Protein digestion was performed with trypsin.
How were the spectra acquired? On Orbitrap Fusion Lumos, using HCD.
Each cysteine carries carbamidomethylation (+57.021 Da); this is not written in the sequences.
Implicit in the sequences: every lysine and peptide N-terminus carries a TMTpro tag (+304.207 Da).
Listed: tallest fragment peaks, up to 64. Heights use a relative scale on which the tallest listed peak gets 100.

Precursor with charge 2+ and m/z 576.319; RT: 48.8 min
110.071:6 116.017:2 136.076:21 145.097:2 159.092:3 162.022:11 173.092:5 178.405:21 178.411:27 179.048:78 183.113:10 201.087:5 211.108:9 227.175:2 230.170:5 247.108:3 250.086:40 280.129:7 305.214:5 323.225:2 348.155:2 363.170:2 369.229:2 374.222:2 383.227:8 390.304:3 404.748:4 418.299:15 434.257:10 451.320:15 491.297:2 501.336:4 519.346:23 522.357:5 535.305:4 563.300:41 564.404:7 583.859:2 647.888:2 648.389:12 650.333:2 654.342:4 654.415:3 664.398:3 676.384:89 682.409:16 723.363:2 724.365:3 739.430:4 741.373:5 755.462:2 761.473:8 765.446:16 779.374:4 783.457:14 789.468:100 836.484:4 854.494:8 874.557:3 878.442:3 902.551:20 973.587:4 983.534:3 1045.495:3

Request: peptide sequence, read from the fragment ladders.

Precursor m/z = 576.319, charge = 2+, neutral mass = 1150.623 Da.

Stepping through the y ions from the C-terminus, beginning from water plus a proton (19.018):
y1 179.048: +160.030 = C(+57.02)
y2 250.086: +71.038 = A
y3 363.170: +113.084 = L/I
Whole peptide (MH+) minus the last y ion: 788.46 = an unread stretch

The b ions, taken from the N-terminus, build up from a proton (1.007):
b1 434.257: +433.250 = E with the terminal +304.21
b2 563.300: +129.043 = E
b3 676.384: +113.084 = L/I
b4 789.468: +113.084 = L/I
b5 902.551: +113.083 = L/I
b6 973.587: +71.036 = A
Taking water and the last b ion from MH+ leaves 160.03 = C(+57.02)

The matched sequence, EEILLAC, has a theoretical mass of 1150.623 Da. Caveat: nothing in these steps tells L from I.

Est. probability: 0.98
Fragment matches: {"y1": 179.048, "int IL": 227.175, "y2": 250.086, "tag ion": 305.214, "y3": 363.170, "b1": 434.257, "a2": 535.305, "b2": 563.300, "a3": 648.389, "b3": 676.384, "a4": 761.473, "b4": 789.468, "a5": 874.557, "b5": 902.551, "b6": 973.587}